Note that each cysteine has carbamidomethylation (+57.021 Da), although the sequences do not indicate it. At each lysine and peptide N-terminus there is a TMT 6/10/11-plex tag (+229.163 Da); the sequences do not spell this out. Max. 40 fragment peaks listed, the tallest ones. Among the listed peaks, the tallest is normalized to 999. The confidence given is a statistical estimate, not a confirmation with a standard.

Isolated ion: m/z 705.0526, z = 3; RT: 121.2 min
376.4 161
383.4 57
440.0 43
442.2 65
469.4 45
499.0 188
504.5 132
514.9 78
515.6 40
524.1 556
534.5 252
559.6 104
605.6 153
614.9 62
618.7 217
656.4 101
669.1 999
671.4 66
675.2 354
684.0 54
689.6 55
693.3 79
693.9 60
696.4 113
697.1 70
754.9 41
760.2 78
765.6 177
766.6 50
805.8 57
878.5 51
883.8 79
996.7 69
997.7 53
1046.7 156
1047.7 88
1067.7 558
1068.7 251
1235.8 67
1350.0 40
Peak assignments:
376.4  y1+ +K
504.5  y2+ +Q
605.6  y3+ +T
765.6  y4+ +C
383.4  y4++
878.5  y5+ +L
440.0  y5++
1046.7  y7+ +PA
524.1  y7++
559.6  y8++ +A
689.6  y10++ +FL
996.7  b6+
499.0  b6++
1067.7  b7+ +A
534.5  b7++
1235.8  b9+ +PA
618.7  b9++
675.2  b10++ +L
805.8  b12++ +CT
514.9  y7-H2O++
766.6  y4+ isotope
997.7  b6+ isotope
1047.7  y7+ isotope
1068.7  b7+ isotope
Peptide call: YVN[Deamidated]EFLAPALCTQK
Posterior probability: 90%
Modifications: deamidation on N3; Molecular formula: C91[13C]8H155N19[15N]2O27S; Theoretical neutral mass: 2112.1331 Da; Error: +1.4 ppm; Bond coverage: 8 of 13; Protein match: phosphopyruvate hydratase (Eno1, B0QZL1); Location: 68-81; Precursor neutral mass: 2112.136 Da

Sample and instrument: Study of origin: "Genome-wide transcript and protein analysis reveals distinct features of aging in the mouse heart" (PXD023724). Material from Mus musculus was analysed. Experimental condition: strain: Diversity Outbred; material: heart; mixed in run: 10 mice of ages 6, 12 and 18 months, both sexes. Peptides were produced with trypsin as the protease. The mass spectrometer used was Orbitrap Fusion, with CID as the fragmentation method. Expect fragment mass errors of up to 0.5 m/z.